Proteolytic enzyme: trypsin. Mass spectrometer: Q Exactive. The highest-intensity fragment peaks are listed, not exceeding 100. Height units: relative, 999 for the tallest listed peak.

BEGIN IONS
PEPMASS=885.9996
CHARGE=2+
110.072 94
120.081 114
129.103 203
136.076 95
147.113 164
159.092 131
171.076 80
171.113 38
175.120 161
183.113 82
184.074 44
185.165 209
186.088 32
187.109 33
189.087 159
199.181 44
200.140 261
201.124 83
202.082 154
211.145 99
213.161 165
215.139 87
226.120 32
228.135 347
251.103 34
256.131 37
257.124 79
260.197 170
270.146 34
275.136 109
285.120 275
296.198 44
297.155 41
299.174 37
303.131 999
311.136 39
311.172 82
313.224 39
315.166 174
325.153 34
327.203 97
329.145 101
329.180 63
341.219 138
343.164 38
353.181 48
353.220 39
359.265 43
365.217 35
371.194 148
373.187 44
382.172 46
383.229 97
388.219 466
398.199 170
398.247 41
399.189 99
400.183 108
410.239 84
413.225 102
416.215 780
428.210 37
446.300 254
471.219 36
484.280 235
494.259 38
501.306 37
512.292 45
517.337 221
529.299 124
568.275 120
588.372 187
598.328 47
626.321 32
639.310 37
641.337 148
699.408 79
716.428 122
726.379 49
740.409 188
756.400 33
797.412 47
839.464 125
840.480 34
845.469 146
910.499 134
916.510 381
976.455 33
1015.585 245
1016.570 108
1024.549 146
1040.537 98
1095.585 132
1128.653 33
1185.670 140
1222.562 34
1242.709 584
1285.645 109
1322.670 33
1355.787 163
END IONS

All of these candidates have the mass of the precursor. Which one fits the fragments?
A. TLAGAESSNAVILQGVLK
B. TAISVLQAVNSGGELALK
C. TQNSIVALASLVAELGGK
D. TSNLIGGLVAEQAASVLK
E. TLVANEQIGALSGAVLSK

TSNLIGGLVAEQAASVLK (D). The b and y ion matches total 4 for A, 2 for B, 2 for C, 18 for D and 5 for E.

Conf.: confident, 99%
Fragment ions: 129.10 = y1-H2O | 147.11 = y1 | 171.08 = b2-H2O | 171.11 = IG internal | 185.17 = LV-CO internal | 187.11 = SV internal | 189.09 = b2 | 200.14 = NL-CO internal | 202.08 = SN internal | 213.16 = LV internal | 228.14 = NL internal | 260.20 = y2 | 275.14 = a3 | 285.12 = b3-H2O | 297.16 = SNL-H2O internal | 303.13 = b3 | 311.14 = AEQ-H2O internal | 315.17 = SNL internal | 327.20 = GGLV internal | 329.15 = AEQ internal | 329.18 = AASV internal | 341.22 = NLI internal | 359.27 = y3 | 388.22 = a4 | 398.20 = b4-H2O | 399.19 = b4-NH3 | 400.18 = AEQA internal | 416.22 = b4 | 446.30 = y4 | 501.31 = a5 | 517.34 = y5 | 529.30 = b5 | 588.37 = y6 | 626.32 = b7-NH3 | 699.41 = y7-NH3 | 716.43 = y7 | 845.47 = y8 | 916.51 = y9 | 1015.59 = y10 | 1128.65 = y11 | 1185.67 = y12 | 1242.71 = y13 | 1355.79 = y14